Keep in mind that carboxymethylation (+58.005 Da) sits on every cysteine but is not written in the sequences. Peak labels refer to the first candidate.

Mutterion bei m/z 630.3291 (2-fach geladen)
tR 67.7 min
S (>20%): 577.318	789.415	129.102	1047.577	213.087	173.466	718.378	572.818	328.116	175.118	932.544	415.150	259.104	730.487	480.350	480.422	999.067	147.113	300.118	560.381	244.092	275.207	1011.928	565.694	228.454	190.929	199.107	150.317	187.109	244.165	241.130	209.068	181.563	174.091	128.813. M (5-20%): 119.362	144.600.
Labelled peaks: y1-H2O 129.102, y1 147.113, b2 213.087, y2 275.207, a3 300.118, b3 328.116, b4 415.150, y5 560.381, y11^2+ 572.818, y7 730.487, y9 932.544, y10 1047.577
Best match: (+27.99)-SPDSDVAATLKK, 0.55 / S(+27.99)PDSDVAATLKK, 0.35
From protein: Eukaryotic translation initiation factor 5B (EIF5B, O60841)

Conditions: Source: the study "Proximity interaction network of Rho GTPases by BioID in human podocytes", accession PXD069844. The sample comes from Homo sapiens. Sample conditions: material: immortalized podocytes, streptavidin pulldown. Cleaved with trypsin. Which instrument? Orbitrap Fusion.